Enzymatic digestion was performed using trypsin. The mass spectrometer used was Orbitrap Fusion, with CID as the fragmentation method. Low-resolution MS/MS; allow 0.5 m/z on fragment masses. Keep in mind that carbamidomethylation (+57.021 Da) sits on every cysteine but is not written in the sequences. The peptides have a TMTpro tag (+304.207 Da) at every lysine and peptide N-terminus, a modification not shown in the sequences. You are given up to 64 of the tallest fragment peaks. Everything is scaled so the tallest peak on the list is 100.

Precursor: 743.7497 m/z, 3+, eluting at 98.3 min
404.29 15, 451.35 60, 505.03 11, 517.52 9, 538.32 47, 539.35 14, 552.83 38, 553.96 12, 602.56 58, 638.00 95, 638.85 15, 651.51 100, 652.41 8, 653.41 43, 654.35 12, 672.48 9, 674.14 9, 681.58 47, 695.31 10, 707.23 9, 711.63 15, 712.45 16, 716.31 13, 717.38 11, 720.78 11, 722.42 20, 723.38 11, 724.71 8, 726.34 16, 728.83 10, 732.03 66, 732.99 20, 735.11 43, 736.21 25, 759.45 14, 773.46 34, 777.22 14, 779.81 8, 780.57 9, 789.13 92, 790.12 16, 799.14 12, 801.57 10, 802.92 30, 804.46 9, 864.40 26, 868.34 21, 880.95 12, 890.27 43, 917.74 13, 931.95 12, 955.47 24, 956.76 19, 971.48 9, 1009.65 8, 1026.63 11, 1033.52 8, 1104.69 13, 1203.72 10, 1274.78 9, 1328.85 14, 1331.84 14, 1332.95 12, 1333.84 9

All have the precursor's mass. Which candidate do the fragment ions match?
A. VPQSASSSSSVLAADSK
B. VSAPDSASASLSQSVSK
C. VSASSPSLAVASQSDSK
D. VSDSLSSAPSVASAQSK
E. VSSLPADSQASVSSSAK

C: VSASSPSLAVASQSDSK. b and y ion matches: 6 for A, 5 for B, 12 for C, 4 for D and 2 for E.

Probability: 99%
Fragment matches:
| m/z | ion |
|---|---|
| 451.35 | y1 |
| 538.32 | y2 |
| 653.41 | y3 |
| 868.34 | y5 |
| 955.47 | y6 |
| 1026.63 | y7 |
| 404.29 | b1 |
| 1033.52 | b8 |
| 517.52 | b8²⁺ |
| 1104.69 | b9 |
| 552.83 | b9²⁺ |
| 1203.72 | b10 |
| 602.56 | b10²⁺ |
| 1274.78 | b11 |
| 638.00 | b11²⁺ |
| 681.58 | b12²⁺ |
| 789.13 | b14²⁺ |
| 890.27 | b16²⁺ |
| 722.42 | y4-H2O |
| 672.48 | b12-H2O²⁺ |
| 880.95 | b16-H2O²⁺ |
| 539.35 | y2+i |
| 654.35 | y3+i |
| 723.38 | y4-H2O+i |